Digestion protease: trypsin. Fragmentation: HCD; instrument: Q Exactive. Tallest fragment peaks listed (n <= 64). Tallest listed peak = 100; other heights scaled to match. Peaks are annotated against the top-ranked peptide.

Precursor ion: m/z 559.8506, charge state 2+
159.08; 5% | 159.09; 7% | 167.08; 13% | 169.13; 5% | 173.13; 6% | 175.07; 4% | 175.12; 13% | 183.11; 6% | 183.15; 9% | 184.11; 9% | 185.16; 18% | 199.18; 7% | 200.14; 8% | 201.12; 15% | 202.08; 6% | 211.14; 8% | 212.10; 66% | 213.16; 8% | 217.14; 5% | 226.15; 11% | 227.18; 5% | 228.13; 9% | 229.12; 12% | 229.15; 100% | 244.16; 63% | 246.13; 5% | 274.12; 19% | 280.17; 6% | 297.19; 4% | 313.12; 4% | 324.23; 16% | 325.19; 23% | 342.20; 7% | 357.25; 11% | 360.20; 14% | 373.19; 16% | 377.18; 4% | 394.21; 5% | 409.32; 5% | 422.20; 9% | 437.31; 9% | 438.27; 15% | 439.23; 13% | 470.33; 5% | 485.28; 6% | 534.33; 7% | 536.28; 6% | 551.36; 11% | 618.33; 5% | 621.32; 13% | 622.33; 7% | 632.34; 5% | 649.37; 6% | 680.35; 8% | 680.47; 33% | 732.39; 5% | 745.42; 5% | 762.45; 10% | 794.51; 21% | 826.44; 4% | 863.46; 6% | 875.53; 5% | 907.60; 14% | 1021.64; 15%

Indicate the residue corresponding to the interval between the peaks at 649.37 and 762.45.
The residue matching the gap of 113.08 is leucine or isoleucine (L/I), residue mass 113.08.

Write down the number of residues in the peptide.
A total of 10 residues.

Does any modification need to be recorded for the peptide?
Modifications to report: none.

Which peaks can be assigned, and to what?
244.16 [y2 +PK]; 357.25 [y3 +L]; 470.33 [y4 +L]; 680.47 [y6 +PI]; 794.51 [y7 +N]; 907.60 [y8 +I]; 1021.64 [y9 +N]; 212.10 [b2 +PN]; 325.19 [b3 +I]; 439.23 [b4 +N]; 536.28 [b5 +P]; 649.37 [b6 +I]; 762.45 [b7 +L]; 875.53 [b8 +L]; 226.15 [y2-H2O]; 422.20 [b4-NH3]; 632.34 [b6-NH3]; 745.42 [b7-NH3]; 184.11 [a2]; 297.19 [a3]; 183.15 [internal PI-CO]; 199.18 [internal IL-CO]; 200.14 [internal NI-CO]; 211.14 [internal PI]; 227.18 [internal IL]; 228.13 [internal NI]; 324.23 [internal PIL]; 437.31 [internal PILL]; 438.27 [internal INPI]

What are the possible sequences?
PNINPILLPK
Match probability: 0.99
Also possible: none in contention

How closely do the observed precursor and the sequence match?
Taking 559.8502 as the calculated m/z, the error equals +0.6 ppm.

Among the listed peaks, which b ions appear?
b2, b3, b4, b5, b6, b7 and b8.